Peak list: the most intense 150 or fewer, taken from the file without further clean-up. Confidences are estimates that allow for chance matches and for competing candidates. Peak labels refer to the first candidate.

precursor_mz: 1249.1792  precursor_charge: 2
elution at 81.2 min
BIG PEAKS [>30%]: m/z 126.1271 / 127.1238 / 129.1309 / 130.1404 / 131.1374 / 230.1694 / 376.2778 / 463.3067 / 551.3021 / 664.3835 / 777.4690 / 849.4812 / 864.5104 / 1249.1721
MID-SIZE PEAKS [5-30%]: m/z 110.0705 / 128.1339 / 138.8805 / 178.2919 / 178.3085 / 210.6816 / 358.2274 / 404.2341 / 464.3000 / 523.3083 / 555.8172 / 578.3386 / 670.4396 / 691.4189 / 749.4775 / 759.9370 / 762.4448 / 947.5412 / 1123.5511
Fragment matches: 376.2778 (y1); 463.3067 (y2); 578.3386 (y3); 691.4189 (y4); 762.4448 (y5); 849.4812 (y6); 404.2341 (b2); 551.3021 (b3); 664.3835 (b4); 777.4690 (b5); 864.5104 (b6); 947.5412 (b7-H2O); 523.3083 (a3); 749.4775 (a5); 1249.1721 (parent++); 230.1694 (tag ion); 126.1271 (reporter ion); 127.1238 (reporter ion); 128.1339 (reporter ion); 129.1309 (reporter ion); 130.1404 (reporter ion); 131.1374 (reporter ion)
Interpretation: (+229.16)-SSFLLSTANQQEISALDSK(+229.16), 99%
Modifications: a TMT 6/10/11-plex tag on the N-terminus and a TMT 6/10/11-plex tag on K19
Chemical formula: C103[13C]8H183N25[15N]2O37
Calculated mass: 2496.3477 Da
Precursor error: -1.6 ppm
Share of listed intensity explained: 85%
Bond coverage: 11 of 18
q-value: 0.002
Measured neutral mass: 2496.344 Da
Order not fixed by the main ion series: S1-S2, T7-I13

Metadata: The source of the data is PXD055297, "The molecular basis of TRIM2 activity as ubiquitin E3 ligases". Species in the dataset: Homo sapiens and Mus musculus. Experimental condition: method: TMT isobaric labelling, high pH reversed-phase fractionation, nanoLC-MS/MS DDA; fraction: fraction 3. Protease for the digest: trypsin. Dissociation method: HCD.